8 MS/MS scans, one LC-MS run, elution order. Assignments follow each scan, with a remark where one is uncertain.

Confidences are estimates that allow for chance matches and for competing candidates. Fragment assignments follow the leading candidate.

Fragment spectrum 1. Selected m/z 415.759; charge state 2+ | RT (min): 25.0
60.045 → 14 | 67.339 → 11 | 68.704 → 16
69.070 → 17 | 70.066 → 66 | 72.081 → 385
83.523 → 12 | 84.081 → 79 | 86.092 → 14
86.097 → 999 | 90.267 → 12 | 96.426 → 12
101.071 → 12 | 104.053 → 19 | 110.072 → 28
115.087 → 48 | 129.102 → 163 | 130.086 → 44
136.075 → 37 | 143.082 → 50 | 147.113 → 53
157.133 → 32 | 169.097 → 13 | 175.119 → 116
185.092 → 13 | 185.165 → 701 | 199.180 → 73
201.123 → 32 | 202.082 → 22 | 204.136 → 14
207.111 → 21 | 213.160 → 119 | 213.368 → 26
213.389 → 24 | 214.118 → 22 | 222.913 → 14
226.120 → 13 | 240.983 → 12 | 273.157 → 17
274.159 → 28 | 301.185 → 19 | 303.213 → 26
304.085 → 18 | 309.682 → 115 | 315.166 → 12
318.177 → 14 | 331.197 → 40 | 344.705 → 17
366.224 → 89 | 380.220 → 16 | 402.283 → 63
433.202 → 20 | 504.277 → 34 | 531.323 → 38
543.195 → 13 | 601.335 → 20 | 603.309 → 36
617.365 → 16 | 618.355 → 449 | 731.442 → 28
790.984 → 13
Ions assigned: no assignments
Leading candidate: no peptide assigned

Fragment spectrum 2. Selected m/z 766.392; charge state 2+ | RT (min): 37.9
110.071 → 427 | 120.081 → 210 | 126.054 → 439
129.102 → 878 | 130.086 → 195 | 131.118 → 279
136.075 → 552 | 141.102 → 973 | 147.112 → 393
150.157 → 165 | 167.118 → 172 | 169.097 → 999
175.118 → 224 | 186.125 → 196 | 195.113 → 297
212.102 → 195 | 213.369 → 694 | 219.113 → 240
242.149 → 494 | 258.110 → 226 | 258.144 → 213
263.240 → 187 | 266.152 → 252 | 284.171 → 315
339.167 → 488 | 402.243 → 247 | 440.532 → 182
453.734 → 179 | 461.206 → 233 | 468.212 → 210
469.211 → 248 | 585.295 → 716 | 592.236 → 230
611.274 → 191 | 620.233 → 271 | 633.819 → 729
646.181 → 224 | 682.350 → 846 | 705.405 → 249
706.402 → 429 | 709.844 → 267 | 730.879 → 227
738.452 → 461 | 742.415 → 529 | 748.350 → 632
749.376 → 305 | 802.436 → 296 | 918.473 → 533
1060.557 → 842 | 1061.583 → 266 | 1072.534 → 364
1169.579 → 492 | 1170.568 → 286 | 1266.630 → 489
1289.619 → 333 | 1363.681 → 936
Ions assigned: 147.112 [y1+], 1072.534 [y9+], 1169.579 [y10+], 585.295 [y10++], 1266.630 [y11+], 633.819 [y11++], 1363.681 [y12+], 682.350 [y12++], 730.879 [y13++], 169.097 [b2+], 266.152 [b3+], 129.102 [y1-H2O+], 130.086 [y1-NH3+], 141.102 [a2+], 120.081 [immonium F], 136.075 [immonium Y]
Leading candidate: APPPPPFYTTSQTK, good

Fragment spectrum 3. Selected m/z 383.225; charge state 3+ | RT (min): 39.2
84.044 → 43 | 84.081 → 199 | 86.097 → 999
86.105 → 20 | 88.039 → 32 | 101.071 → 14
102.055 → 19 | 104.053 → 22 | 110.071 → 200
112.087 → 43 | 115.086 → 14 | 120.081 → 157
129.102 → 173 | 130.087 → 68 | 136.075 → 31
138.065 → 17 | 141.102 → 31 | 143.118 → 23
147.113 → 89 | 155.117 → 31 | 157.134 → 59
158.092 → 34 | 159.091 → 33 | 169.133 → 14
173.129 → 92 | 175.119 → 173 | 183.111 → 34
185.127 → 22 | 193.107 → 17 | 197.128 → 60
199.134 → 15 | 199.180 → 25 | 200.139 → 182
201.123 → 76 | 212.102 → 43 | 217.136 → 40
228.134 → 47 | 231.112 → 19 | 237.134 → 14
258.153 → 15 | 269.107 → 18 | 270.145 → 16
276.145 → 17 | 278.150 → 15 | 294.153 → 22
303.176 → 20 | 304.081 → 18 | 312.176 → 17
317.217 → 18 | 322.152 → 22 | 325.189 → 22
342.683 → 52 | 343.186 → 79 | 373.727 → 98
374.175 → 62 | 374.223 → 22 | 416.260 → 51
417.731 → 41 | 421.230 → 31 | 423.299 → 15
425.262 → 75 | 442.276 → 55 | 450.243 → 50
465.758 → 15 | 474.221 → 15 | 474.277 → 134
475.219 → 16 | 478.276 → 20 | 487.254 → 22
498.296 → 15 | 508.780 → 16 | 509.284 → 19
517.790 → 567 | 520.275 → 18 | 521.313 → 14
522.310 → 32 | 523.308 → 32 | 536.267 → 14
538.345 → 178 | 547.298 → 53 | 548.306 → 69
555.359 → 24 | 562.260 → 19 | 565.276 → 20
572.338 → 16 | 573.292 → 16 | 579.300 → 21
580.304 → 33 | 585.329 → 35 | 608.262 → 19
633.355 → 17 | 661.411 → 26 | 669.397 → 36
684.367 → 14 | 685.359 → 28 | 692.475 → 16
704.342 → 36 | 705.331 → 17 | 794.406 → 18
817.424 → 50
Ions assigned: 175.119 [y1+], 450.243 [y3+], 565.276 [y4+], 417.731 [y6++], 474.277 [y7++], 517.790 [y8++], 201.123 [b2+], 158.092 [y1-NH3+], 704.342 [y5-NH3+], 817.424 [y6-NH3+], 465.758 [y7-NH3++], 508.780 [y8-H2O++], 509.284 [y8-NH3++], 183.111 [b2-H2O+], 478.276 [b8-H2O++], 173.129 [a2+], 84.044 [immonium Q-NH3], 86.097 [immonium L/I], 88.039 [immonium D], 101.071 [immonium Q], 112.087 [immonium R-NH3], 120.081 [immonium F]
Leading candidate: ISLIRDQFR, good

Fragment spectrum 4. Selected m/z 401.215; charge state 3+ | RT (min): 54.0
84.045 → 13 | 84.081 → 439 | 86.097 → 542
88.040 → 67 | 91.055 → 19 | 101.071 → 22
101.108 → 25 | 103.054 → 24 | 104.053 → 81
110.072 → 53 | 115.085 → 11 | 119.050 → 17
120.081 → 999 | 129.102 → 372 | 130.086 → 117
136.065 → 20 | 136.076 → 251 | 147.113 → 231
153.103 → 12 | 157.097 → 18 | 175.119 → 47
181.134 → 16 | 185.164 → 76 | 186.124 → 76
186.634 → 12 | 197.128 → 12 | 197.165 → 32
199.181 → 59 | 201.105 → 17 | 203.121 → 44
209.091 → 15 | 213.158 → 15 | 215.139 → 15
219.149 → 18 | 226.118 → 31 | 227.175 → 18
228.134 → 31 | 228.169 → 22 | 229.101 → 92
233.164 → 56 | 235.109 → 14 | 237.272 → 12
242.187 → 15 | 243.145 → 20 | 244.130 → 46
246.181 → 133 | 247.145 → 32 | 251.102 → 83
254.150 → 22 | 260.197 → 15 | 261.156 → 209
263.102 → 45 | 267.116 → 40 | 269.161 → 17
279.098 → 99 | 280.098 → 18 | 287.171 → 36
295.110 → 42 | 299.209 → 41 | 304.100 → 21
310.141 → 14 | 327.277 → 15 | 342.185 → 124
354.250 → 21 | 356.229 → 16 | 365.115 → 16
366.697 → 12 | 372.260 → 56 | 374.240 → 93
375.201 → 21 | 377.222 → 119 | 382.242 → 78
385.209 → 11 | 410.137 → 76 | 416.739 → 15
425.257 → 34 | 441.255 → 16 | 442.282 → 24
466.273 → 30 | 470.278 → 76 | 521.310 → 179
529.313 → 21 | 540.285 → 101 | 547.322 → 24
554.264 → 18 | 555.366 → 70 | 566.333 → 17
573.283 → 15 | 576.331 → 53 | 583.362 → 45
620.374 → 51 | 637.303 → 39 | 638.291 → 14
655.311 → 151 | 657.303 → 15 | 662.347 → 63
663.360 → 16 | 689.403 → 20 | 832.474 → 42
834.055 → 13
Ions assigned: no assignments
Leading candidate: unidentified
Several fragments fit a peptide of similar m/z: KIPMLVFINK, charge 3, m/z 401.58; its peaks: 147.113 [y1+], 242.187 [b2+], 261.156 [y2+], 374.240 [y3+], 470.278 [b4+], 521.310 [y4+], 583.362 [b5+], 620.374 [y5+]

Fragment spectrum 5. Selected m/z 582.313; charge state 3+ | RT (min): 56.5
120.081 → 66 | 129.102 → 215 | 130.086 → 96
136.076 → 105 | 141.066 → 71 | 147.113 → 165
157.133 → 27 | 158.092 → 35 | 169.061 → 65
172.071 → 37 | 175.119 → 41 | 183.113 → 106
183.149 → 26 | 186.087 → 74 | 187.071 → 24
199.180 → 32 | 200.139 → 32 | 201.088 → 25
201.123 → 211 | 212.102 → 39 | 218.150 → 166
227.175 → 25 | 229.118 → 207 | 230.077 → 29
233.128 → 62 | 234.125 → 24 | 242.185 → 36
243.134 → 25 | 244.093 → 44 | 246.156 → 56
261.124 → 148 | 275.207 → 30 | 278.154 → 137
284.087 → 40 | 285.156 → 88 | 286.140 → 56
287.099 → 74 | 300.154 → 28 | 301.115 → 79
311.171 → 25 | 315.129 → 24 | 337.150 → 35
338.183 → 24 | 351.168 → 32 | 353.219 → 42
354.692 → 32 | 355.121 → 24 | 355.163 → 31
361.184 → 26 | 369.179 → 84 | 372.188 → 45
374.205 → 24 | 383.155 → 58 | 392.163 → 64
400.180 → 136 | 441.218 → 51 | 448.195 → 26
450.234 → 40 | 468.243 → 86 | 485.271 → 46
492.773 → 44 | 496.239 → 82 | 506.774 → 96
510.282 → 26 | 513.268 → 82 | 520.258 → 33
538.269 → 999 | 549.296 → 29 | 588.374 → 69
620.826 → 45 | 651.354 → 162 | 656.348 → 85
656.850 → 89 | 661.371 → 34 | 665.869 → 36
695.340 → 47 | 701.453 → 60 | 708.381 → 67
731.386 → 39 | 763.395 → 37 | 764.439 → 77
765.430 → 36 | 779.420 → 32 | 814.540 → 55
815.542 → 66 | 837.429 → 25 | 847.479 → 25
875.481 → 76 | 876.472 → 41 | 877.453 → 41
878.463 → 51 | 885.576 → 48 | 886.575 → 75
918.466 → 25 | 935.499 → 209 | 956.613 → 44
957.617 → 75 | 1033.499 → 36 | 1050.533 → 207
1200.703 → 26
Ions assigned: no assignments
Leading candidate: no reliable match

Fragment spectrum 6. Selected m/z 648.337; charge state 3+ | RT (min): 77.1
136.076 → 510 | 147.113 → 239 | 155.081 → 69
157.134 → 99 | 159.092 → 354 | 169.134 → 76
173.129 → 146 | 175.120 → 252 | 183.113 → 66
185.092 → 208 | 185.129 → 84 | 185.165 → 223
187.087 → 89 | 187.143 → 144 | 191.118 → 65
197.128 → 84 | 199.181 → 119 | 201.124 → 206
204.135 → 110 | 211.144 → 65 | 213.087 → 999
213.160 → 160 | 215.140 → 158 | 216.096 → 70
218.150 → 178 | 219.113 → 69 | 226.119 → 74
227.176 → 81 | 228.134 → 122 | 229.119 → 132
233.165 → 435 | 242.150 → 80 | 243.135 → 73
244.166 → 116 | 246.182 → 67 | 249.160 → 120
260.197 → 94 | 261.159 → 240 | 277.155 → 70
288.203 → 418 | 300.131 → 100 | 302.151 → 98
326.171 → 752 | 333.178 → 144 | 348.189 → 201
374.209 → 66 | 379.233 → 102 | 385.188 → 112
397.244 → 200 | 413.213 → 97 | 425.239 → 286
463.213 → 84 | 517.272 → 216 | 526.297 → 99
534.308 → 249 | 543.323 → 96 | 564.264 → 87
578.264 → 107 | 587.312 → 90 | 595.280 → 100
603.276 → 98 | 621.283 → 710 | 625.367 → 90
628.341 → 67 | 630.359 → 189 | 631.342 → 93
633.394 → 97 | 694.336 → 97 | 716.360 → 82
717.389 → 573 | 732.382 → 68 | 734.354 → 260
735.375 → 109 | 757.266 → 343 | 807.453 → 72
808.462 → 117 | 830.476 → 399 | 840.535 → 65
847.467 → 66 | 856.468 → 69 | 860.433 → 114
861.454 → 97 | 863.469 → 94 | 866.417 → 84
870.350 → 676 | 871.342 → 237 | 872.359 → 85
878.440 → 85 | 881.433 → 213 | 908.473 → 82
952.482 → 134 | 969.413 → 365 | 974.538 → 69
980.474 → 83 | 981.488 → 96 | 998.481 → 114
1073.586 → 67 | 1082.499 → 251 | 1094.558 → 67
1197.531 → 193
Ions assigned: no assignments
Leading candidate: not identified

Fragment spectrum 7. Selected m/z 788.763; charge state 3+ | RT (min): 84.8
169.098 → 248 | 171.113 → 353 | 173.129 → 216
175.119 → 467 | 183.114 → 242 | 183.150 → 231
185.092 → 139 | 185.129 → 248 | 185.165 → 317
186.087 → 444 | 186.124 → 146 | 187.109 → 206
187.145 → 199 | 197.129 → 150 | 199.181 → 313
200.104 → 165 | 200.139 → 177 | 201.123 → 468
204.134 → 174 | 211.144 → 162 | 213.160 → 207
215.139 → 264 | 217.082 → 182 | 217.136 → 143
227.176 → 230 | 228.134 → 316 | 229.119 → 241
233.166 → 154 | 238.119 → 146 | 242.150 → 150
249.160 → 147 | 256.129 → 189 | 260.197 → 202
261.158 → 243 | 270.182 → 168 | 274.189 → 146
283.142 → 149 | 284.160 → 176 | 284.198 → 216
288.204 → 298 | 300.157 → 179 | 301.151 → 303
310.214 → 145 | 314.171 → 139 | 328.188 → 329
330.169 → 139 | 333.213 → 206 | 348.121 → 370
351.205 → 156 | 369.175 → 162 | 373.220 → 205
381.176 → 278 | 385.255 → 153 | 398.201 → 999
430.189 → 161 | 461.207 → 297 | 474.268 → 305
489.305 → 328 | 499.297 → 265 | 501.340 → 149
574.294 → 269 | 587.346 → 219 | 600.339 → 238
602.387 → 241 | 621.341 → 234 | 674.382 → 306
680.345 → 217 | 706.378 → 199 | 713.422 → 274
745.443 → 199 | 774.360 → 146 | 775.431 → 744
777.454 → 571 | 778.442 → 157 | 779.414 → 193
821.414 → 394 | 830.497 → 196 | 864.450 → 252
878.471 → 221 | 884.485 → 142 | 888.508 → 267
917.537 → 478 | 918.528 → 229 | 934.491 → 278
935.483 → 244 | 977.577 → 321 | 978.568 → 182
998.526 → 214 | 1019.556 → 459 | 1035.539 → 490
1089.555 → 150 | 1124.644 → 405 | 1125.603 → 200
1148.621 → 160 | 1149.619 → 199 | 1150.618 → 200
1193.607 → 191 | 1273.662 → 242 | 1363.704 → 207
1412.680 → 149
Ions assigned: 260.197 [y2+], 187.145 [y3++], 501.340 [y5+], 777.454 [y7+], 977.577 [y9+], 1124.644 [y10+], 775.431 [y15++], 217.082 [b2+], 348.121 [b3+], 461.207 [b4+], 574.294 [b5+]
Leading candidate: TDMLIIGAGPTGLFTVFEAGLLK, good

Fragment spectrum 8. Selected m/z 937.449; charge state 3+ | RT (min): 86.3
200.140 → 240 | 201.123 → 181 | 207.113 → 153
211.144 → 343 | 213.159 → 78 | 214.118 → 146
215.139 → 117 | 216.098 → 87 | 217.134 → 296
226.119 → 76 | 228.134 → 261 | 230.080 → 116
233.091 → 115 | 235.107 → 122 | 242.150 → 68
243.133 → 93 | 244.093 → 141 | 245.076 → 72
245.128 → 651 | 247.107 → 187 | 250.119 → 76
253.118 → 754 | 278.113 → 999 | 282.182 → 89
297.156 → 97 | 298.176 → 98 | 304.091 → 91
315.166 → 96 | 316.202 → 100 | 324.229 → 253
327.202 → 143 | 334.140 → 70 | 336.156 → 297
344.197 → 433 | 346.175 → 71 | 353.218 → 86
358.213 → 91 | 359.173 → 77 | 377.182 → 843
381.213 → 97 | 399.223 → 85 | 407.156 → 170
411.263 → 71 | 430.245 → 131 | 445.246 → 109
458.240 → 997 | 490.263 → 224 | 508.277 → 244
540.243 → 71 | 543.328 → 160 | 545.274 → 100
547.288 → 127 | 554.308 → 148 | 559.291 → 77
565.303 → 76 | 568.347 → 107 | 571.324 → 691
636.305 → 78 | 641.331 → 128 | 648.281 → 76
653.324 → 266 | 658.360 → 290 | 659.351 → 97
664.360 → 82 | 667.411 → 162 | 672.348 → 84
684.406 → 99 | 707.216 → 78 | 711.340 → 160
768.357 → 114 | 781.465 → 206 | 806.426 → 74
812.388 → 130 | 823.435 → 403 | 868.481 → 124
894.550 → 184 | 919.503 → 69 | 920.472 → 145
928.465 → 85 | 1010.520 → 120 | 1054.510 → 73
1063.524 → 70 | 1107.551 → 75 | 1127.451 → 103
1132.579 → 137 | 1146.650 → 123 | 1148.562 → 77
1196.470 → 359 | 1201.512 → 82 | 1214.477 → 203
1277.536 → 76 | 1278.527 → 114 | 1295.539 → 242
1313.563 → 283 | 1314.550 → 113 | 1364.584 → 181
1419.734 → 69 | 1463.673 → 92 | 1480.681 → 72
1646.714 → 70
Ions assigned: 253.118 [y2+], 823.435 [y7+], 1146.650 [y10+], 278.113 [b2+], 377.182 [b3+], 490.263 [b4+], 653.324 [b5+], 768.357 [b6+], 1127.451 [b9+], 1214.477 [b10+], 1313.563 [b11+], 235.107 [y2-H2O+], 919.503 [y8-NH3+], 359.173 [b3-H2O+], 636.305 [b5-NH3+], 1196.470 [b10-H2O+], 1295.539 [b11-H2O+], 250.119 [a2+], 297.156 [internal NIS-H2O], 298.176 [internal SPI], 315.166 [internal NIS], 324.229 [internal PII], 327.202 [internal NVL], 344.197 [internal PFV], 358.213 [internal IPF], 399.223 [internal TSPI], 411.263 [internal SPII], 458.240 [internal PFVN], 568.347 [internal PIIPF], 571.324 [internal PFVNI], 658.360 [internal PFVNIS]
Leading candidate: YNVLYDDDESVYTSPIIPFVNISF, good

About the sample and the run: Sample origin: Maribacter sp. MAR_2009_72. Recorded for this sample: strain: MAR_2009_72 (DSM 29384); material: cells; medium: HaHa_100V with 0.3 g/L casamino acids; treatment: galactose; dose: 2 g/L; time: harvest at OD600 0.25. The sample was digested using trypsin. MS/MS on Q Exactive HF, fragmentation by HCD.